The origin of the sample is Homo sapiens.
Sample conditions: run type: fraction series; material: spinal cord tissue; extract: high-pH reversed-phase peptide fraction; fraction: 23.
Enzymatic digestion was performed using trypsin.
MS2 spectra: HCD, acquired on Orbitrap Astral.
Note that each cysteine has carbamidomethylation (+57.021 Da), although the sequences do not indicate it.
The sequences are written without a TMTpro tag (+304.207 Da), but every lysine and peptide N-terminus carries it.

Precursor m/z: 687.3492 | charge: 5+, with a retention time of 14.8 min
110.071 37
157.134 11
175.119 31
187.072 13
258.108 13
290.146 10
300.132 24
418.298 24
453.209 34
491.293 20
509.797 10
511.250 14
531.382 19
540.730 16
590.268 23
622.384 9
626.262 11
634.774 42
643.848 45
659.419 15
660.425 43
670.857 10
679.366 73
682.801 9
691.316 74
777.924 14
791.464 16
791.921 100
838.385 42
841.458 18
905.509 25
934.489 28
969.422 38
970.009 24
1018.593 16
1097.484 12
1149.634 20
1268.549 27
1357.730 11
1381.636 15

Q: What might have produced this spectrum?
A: LLEMNLMHAPQVADAILGNQMFTHYDR
Confidence: 99%

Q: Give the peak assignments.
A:
y1: 175.12
y2: 290.15
y3: 453.21
y4: 590.27
y5: 691.32
y6: 838.39
y7: 969.42
y8: 1097.48
y10: 1268.55
y10++: 634.77
y11: 1381.64
b1: 418.30
b2: 531.38
b3: 660.43
b4: 791.46
b5: 905.51
b6: 1018.59
b7: 1149.63
b8++: 643.85
b9: 1357.73
b9++: 679.37
b11++: 791.92
b12++: 841.46
b14++: 934.49
b15++: 970.01
y8-NH3++: 540.73
y10-NH3++: 626.26
y11-NH3++: 682.80
b9-NH3++: 670.86
int. AD: 187.07
int. ADA: 258.11
int. GNQ: 300.13
int. PQVAD: 511.25
H immonium: 110.07

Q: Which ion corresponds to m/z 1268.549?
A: m/z 1268.549: y10, the last 10 residues (GNQMFTHYDR), charge 1+.

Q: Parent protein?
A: Clathrin heavy chain 1 (CLTC, Q00610), residues 584 to 610.

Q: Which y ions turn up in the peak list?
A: y1, y2, y3, y4, y5, y6, y7, y8, y10 and y11.